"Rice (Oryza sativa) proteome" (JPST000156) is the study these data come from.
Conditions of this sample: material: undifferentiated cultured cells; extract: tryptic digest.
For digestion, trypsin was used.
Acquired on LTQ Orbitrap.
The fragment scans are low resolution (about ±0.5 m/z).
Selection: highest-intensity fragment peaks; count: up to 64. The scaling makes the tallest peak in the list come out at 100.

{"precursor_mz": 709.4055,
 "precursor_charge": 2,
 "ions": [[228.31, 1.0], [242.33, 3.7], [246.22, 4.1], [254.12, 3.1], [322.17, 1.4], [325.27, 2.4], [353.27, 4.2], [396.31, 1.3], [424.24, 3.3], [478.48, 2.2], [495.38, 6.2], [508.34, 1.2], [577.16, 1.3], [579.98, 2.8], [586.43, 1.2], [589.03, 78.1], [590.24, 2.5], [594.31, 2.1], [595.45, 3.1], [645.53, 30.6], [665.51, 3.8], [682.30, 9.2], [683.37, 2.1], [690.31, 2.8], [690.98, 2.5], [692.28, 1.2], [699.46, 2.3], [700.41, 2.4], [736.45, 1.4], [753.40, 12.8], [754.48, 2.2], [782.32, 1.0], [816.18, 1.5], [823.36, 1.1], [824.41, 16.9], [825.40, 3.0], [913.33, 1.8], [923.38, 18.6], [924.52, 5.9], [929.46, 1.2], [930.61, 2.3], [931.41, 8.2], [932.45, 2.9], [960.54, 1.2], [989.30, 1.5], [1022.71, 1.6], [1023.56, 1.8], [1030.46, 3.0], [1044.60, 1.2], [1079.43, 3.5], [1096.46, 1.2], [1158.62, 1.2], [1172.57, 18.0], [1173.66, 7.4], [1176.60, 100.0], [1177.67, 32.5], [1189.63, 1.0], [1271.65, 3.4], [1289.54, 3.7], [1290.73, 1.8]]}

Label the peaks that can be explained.
- b2, 242.33
- y2, 246.22
- b5-NH3, 478.48
- b5, 495.38
- y12 2+, 589.03
- b6, 594.31
- y5, 595.45
- y13 2+, 645.53
- b7, 665.51
- y6, 682.30
- y6 iso1, 683.37
- prec-H2O 2+, 700.41
- y7, 753.40
- y7 iso1, 754.48
- y8, 824.41
- y8 iso1, 825.40
- y9, 923.38
- y9 iso1, 924.52
- y11, 1079.43
- b12, 1172.57
- b12 iso1, 1173.66
- y12, 1176.60
- y12 iso1, 1177.67
- y13, 1289.54
- y13 iso1, 1290.73

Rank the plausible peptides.
KIPGVVAASSFDVK (0.99)